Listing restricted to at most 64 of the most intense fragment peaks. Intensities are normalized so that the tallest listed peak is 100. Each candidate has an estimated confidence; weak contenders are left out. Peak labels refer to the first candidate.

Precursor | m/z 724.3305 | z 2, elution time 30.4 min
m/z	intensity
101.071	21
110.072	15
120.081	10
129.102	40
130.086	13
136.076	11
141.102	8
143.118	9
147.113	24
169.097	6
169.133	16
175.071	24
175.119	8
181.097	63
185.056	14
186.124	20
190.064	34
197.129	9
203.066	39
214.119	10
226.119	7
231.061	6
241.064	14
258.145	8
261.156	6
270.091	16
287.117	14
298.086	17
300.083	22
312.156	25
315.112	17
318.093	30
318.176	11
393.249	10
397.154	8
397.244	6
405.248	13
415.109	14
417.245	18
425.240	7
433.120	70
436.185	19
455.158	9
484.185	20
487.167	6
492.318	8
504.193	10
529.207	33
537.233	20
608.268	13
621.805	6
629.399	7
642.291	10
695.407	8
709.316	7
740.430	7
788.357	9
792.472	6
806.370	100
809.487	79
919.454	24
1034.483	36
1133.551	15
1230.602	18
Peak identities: 129.102 -> y1-H2O, 130.086 -> y1-NH3, 147.113 -> y1, 190.064 -> a1, 258.145 -> y2-H2O, 287.117 -> a2, 312.156 -> internal PVD, 315.112 -> b2, 425.240 -> internal PVDL, 436.185 -> y3, 529.207 -> b4, 537.233 -> y4, 608.268 -> y5, 642.291 -> b5, 709.316 -> y6, 788.357 -> y7-H2O, 806.370 -> y7, 919.454 -> y8, 1034.483 -> y9, 1133.551 -> y10, 1230.602 -> y11
Assignment: [Carbamidomethyl]-C[Carbamidomethyl]PVDLPTATC[Carbamidomethyl]EK, 0.85 or another sequence or form, 0.15
Precursor mass error: -1.3 ppm
Matched intensity: 40%
Cleavages seen: 10 of 11
Protein: Integrin alpha-2 (Itga2, Q62469)
Protein positions: 80-91
Order not fixed by the main ion series: C10-E11

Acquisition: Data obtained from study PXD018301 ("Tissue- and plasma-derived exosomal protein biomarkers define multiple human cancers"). The study covers Homo sapiens and Mus musculus. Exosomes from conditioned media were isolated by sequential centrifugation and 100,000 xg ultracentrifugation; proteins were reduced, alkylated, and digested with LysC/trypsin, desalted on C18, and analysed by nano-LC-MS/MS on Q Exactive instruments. The peptides result from digestion with trypsin. MS2 fragmentation method: HCD.